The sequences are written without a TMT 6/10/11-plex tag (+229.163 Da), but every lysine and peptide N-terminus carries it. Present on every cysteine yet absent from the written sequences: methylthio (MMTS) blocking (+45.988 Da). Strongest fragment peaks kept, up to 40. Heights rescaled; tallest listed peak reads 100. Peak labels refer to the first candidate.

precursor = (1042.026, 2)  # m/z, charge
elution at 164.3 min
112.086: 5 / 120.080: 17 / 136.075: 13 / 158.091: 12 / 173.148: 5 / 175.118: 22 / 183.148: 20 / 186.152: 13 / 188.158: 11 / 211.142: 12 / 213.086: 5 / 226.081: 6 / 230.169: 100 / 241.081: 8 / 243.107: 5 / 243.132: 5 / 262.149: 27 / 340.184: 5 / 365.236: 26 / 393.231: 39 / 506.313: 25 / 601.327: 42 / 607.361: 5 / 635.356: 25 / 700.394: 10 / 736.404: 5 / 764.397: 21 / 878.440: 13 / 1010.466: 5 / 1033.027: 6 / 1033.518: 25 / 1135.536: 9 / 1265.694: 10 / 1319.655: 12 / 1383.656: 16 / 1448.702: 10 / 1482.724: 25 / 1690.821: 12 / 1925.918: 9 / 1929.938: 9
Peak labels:
whole tag: 230.17
y5: 601.33
b1: 393.23
y2: 262.15
a1: 365.24
b10: 1482.72
b2: 506.31
b3: 635.36
p-17(2+): 1033.52
y1: 175.12
b4: 764.40
internal PL-28: 183.15
F immonium: 120.08
b9: 1383.66
b5: 878.44
Y immonium: 136.08
internal PL: 211.14
y1-17: 158.09
y14: 1690.82
y11: 1319.66
y6: 700.39
y12: 1448.70
b7: 1135.54
p-18(2+): 1033.03
a3: 607.36
internal LE: 243.13
internal PLE: 340.18
internal NQ: 243.11
R-17 immonium: 112.09
a4: 736.40
Ranking:
#1 YLEENQETFVPLESR [0.99]
Modifications: only the fixed ones
Chemical formula: C90[13C]4H144N21[15N]O31
Intensity explained: 87%
Cleavages seen: 10 of 14
Protein match: Nestin (Nes, P21263)
Location: 882-896
Precursor neutral mass: 2082.037 Da
Order not fixed by the main ion series: Q6-E7, T8-F9, P11-E13

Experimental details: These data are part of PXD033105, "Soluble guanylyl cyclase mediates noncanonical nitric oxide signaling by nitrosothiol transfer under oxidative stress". The study covers Mus musculus and Rattus norvegicus. Peptides were produced with trypsin as the protease. Instrument used: Q Exactive HF.